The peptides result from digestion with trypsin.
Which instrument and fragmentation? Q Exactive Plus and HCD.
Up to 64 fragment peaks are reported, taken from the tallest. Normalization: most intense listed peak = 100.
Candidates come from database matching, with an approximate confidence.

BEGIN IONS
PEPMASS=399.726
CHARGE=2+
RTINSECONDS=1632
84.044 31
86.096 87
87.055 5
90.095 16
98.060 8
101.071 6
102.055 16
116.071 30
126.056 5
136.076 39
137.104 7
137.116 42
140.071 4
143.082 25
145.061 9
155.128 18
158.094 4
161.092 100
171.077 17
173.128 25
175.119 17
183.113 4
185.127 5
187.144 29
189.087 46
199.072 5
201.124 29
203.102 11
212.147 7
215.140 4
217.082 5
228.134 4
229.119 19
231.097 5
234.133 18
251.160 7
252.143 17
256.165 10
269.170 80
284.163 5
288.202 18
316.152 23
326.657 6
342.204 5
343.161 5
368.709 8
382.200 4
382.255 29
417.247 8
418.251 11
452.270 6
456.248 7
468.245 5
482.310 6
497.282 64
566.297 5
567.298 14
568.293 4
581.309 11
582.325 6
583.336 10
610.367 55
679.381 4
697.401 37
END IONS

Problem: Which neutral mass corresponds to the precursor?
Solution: With 1.00728 as the proton mass, (m/z − 1.00728) × 2 = 797.437 Da.

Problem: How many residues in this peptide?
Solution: 7 amino acid residues.

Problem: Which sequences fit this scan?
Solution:
1) TSLDINK[Label:13C(6)15N(2)]: 99%

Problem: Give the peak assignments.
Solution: {"immonium L/I": 86.096, "immonium N": 87.055, "y1-H2O": 137.116, "y1": 155.128, "a2": 161.092, "b2-H2O": 171.077, "internal-SL-CO": 173.128, "internal-SL-H2O": 183.113, "b2": 189.087, "internal-SL": 201.124, "internal-IN": 228.134, "internal-LD": 229.119, "y2-H2O": 251.160, "y2-NH3": 252.143, "y2": 269.170, "b3-H2O": 284.163, "internal-SLD": 316.152, "internal-LDI": 342.204, "internal-DIN": 343.161, "y3": 382.255, "internal-LDIN": 456.248, "y4": 497.282, "y5": 610.367, "y6-H2O": 679.381, "y6": 697.401}

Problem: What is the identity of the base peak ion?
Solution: The ion a2 accounts for m/z 161.092: the first 2 residues (TS), charge 1+, minus CO.

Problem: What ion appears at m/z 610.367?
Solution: The ion y5 accounts for m/z 610.367: the last 5 residues (LDINK), charge 1+.

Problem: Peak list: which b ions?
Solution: b2.

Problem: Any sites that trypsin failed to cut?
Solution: No, none.